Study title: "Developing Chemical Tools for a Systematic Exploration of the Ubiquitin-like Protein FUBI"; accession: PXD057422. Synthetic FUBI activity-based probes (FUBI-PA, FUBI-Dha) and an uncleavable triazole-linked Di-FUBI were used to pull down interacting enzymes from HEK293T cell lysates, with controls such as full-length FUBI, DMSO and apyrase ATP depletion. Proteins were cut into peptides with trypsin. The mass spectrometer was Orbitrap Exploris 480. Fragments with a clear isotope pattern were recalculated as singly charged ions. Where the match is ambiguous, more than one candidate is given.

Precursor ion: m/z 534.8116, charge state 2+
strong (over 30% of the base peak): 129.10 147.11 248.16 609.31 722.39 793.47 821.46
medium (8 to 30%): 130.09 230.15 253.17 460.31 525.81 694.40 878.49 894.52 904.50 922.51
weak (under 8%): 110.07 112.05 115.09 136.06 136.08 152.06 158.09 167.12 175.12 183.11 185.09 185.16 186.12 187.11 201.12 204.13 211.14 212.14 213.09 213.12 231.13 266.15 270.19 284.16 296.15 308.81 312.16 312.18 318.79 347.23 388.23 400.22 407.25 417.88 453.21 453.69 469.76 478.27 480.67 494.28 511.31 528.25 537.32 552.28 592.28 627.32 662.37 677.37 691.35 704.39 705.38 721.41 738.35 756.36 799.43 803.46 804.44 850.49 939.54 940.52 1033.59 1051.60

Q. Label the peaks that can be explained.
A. y1 147.11 | y2 248.16 | y3 347.23 | y4 460.31 | y6 662.37 | y7 799.43 | y7^2 400.22 | y8^2 478.27 | b2 270.19 | b3 407.25 | b4 494.28 | b5 609.31 | b6 722.39 | b7 821.46 | b8 922.51 | y1-H2O 129.10 | y1-NH3 130.09 | y2-H2O 230.15 | y2-NH3 231.13 | y8-NH3^2 469.76 | b2-NH3 253.17 | b5-NH3 592.28 | b5-H2O^2 296.15 | b6-H2O 704.39 | b7-H2O 803.46 | b7-NH3 804.44 | b8-H2O 904.50 | a6 694.40 | a7 793.47 | a8 894.52 | parent-H2O^2 525.81 | internal-VT-H2O 183.11 | internal-VT 201.12 | internal-HSDL 453.21 | immonium H 110.07

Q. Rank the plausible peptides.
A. IRHSDLVTK
Estimated confidence: very high, 99%
Alternatives: none found

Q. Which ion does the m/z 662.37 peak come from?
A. m/z 662.37, ion y6, the last 6 residues (SDLVTK), charge 1+.

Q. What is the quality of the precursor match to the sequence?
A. Taking 534.8116 as the calculated m/z, the error equals -0.1 ppm.

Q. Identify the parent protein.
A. Acetyl-CoA carboxylase 1 (ACACA, Q13085), residues 1427 to 1435.

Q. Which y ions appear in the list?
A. y1, y2, y3, y4, y6, y7 and y8.